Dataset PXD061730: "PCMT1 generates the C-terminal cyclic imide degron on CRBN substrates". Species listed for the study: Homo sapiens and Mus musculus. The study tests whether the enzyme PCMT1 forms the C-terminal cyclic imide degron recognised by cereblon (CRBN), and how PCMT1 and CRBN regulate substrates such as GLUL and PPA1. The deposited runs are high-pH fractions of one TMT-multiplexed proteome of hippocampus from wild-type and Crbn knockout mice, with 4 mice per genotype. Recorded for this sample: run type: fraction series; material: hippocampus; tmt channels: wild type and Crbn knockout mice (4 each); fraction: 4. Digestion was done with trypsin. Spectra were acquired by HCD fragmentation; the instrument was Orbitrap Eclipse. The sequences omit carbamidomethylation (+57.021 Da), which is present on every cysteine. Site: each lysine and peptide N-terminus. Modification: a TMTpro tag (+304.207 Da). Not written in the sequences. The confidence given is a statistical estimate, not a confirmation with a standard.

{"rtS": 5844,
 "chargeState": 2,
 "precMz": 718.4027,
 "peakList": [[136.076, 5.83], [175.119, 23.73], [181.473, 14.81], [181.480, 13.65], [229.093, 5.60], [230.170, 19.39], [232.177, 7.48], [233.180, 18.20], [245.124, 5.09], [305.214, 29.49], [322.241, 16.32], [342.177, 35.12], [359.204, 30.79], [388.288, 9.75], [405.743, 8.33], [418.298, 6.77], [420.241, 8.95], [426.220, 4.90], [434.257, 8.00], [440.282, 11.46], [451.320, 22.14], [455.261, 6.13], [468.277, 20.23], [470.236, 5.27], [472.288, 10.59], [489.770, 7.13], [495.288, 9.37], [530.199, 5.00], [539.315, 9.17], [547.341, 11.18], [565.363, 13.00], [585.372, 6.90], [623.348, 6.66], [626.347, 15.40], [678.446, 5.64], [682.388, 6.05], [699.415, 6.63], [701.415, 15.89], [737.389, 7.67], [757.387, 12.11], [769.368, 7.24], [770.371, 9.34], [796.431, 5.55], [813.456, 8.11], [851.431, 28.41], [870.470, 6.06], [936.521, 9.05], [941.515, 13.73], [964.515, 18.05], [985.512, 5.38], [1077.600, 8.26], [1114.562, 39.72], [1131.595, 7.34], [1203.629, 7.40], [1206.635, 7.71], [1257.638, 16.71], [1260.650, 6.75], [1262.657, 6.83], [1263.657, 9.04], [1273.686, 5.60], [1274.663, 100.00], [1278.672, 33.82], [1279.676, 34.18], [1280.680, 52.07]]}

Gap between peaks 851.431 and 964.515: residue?
They sit 113.084 apart, and that matches leucine or isoleucine (L/I) (residue mass 113.084).

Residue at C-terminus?
Arginine, written R.

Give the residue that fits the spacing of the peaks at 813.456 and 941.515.
Here the gap is 128.059, a match for glutamine (Q) with its residue mass of 128.059.

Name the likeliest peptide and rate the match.
W(+3.99)QNNLLPSR
Match confidence: high, 90%

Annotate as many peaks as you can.
342.177	y3-NH3
359.204	y3
305.214	intact tag
851.431	b4
175.119	y1
964.515	b5
941.515	y8
472.288	y4
495.288	b1
936.521	a5
1077.600	b6
813.456	y7
737.389	b3
585.372	y5
623.348	b2
699.415	y6
455.261	y4-NH3
682.388	y6-NH3
796.431	y7-NH3
470.236	QNNL internal
245.124	y2-NH3

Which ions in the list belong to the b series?
b1, b2, b3, b4, b5 and b6.